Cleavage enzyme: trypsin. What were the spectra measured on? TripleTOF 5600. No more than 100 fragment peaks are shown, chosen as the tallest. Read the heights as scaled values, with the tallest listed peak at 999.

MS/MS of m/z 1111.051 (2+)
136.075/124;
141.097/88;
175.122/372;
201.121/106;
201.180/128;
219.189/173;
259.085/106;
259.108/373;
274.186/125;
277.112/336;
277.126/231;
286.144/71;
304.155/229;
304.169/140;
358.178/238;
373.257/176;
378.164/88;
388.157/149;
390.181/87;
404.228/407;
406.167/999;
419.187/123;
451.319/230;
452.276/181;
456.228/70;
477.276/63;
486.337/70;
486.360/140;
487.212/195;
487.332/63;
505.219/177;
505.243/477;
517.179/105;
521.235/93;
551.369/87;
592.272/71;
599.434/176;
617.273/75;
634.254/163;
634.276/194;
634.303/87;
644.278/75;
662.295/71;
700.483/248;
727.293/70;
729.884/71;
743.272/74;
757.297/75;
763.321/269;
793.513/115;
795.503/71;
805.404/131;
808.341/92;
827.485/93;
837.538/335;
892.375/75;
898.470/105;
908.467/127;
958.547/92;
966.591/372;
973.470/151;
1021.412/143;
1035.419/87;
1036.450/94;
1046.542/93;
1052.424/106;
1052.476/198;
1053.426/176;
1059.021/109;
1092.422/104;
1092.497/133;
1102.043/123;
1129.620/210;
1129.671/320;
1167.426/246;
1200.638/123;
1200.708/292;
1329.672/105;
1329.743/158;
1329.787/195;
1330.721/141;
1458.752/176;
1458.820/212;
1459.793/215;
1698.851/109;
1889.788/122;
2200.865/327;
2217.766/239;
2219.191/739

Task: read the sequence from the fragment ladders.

The precursor sits at m/z 1111.051 with charge 2+, so the neutral mass is 2220.087 Da.

The y-ion series, read from the C-terminus, with a start of 19.018 (water plus a proton):
y1 175.122: +156.104 = R
y2 274.186: +99.064 = V
y3 373.257: +99.071 = V
y4 486.337: +113.080 = L/I
y5 599.434: +113.097 = L/I
y6 700.483: +101.049 = T
y7 837.538: +137.055 = H
y8 966.591: +129.053 = E
y(n) 1329.743: +363.152 = a gap that this step does not resolve
Going from the last y ion to the whole peptide (MH+): 891.35 = a gap that this step does not resolve

b ions in order from the N-terminus, measured from a proton (1.007):
b(n) 406.167: +405.160 = a gap that this step does not resolve
b(n) 505.243: +99.076 = V
b(n) 634.276: +129.033 = E
b(n) 763.321: +129.045 = E
b(n) 892.375: +129.054 = E
b(n) 1021.412: +129.037 = E

b 1021.412 plus y 966.591 differs from the neutral mass plus two protons by 234.10 = a mass that would fit A + Y, or F + S, or H + P

These steps get as far as [405.160 Da]VEEEE[234.10 Da]EHTLLVVR, leaving the gaps open. L is written for L/I.

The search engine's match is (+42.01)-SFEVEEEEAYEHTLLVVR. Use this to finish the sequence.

- (+42.01)-SFE: calculated 405.154, observed 405.160
- AY: calculated 234.100, observed 234.10
Calculated mass 2220.059 Da; observed 2220.087 Da.

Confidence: high, 99%
Annotation: 136.075 = immonium Y | 175.122 = y1 | 259.108 = b2-H2O | 274.186 = y2 | 373.257 = y3 | 378.164 = a3 | 388.157 = b3-H2O | 406.167 = b3 | 486.337 = y4 | 487.212 = b4-H2O | 505.243 = b4 | 517.179 = int EEEE | 599.434 = y5 | 634.276 = b5 | 700.483 = y6 | 729.884 = y12 2+ | 763.321 = b6 | 837.538 = y7 | 892.375 = b7 | 908.467 = y15 2+ | 966.591 = y8 | 1021.412 = b8 | 1046.542 = y17 2+ | 1092.422 = b9 | 1102.043 = prec-H2O 2+ | 1129.620 = y9 | 1329.743 = y11 | 1458.752 = y12 | 1698.851 = y14-H2O